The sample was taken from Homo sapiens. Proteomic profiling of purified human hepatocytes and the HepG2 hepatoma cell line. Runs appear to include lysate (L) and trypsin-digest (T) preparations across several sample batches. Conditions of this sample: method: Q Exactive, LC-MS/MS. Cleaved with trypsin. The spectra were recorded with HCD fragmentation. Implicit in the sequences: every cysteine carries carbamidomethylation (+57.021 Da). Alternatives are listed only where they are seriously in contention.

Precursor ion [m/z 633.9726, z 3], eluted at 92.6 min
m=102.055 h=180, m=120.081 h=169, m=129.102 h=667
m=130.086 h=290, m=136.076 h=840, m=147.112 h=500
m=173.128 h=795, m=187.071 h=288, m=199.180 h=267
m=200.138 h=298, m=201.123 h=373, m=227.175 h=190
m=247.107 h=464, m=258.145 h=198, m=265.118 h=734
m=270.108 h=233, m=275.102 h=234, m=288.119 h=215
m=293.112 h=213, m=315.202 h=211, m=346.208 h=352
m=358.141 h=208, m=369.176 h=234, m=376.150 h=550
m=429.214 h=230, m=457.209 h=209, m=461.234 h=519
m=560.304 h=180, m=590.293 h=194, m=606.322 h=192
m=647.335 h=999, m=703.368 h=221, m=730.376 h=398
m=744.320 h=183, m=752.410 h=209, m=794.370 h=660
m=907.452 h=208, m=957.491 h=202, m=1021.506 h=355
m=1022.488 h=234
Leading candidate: EYTVGETVNLM[+15.9949]SVDAQK
Estimated confidence: high
Runners-up: none found
PTMs: oxidation on M11
Molecular formula: C80H130N20O31S
Monoisotopic mass: 1898.8932 Da
Error: +1.5 ppm
Explained intensity: 69%
Bonds covered: 8 of 16
Residues the ladder does not order: E1-Y2, T3-N9, A15-Q16
Fragment assignments:
- a1, 102.055
- y1-H2O, 129.102
- y1-NH3, 130.086
- immonium Y, 136.076
- y1, 147.112
- TV-CO internal, 173.128
- GE internal, 187.071
- TV internal, 201.123
- y2-NH3, 258.145
- a2, 265.118
- GET-H2O internal, 270.108
- b2-H2O, 275.102
- GET internal, 288.119
- b2, 293.112
- y3, 346.208
- b3-H2O, 376.150
- y4, 461.234
- y5, 560.304
- y6, 647.335
- y7-CH4SO, 730.376
- y7, 794.370
- y8, 907.452